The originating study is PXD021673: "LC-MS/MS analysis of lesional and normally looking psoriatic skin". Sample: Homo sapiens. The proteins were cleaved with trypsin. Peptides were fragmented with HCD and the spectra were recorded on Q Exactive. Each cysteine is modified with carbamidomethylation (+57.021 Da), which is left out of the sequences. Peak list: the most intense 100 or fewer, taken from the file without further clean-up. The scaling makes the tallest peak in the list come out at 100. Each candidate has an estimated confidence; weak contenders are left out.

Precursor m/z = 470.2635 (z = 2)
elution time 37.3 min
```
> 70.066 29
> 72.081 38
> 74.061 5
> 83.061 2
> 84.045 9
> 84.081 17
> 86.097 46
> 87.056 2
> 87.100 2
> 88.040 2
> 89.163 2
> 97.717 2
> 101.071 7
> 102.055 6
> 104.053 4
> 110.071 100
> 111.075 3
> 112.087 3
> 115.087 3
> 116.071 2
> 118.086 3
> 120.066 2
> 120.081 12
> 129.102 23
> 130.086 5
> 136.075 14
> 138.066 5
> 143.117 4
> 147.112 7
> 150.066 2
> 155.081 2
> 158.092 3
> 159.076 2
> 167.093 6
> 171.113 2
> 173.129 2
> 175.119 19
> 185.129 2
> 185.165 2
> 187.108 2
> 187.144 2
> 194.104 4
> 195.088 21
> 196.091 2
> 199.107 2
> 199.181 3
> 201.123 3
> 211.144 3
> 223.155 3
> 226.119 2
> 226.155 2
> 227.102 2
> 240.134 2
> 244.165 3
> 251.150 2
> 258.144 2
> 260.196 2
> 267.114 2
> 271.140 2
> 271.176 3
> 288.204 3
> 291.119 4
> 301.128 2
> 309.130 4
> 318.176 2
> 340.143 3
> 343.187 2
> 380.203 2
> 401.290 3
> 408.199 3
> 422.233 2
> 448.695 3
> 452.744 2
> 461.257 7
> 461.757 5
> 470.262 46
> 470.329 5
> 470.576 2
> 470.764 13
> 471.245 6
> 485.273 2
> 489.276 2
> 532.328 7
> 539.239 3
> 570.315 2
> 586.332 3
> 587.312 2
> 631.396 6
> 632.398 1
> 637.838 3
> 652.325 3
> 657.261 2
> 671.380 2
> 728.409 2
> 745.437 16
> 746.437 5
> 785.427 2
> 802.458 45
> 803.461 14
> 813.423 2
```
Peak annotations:
- 175.119: y1 +R
- 288.204: y2 +L
- 401.290: y3 +L
- 532.328: y4 +M
- 631.396: y5 +V
- 745.437: y6 +N
- 802.458: y7 +G
- 195.088: b2 +HG
- 309.130: b3 +N
- 408.199: b4 +V
- 539.239: b5 +M
- 652.325: b6 +L
- 158.092: y1-NH3
- 271.176: y2-NH3
- 728.409: y6-NH3
- 785.427: y7-NH3
- 291.119: b3-H2O
- 167.093: a2
- 380.203: a4
- 461.257: prec-H2O++
- 470.262: prec++
- 271.140: GNV internal
- 72.081: immonium V
- 86.097: immonium L/I
- 87.056: immonium N
- 104.053: immonium M
- 110.071: immonium H
- 112.087: immonium R-NH3
- 87.100: immonium L/I iso1
- 111.075: immonium H iso1
- 196.091: b2 iso1
- 461.757: prec-H2O++ iso1
- 470.764: prec++ iso1
- 632.398: y5 iso1
- 746.437: y6 iso1
- 803.461: y7 iso1
Proposed sequence: HGNVMLLR
Match probability: 0.99
Modified residues: none | Molecular formula: C40H70N14O10S | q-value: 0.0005 | Protein's organism: Homo sapiens | Cleavage: one end was not made by the enzyme | Order not shown by the fragments: none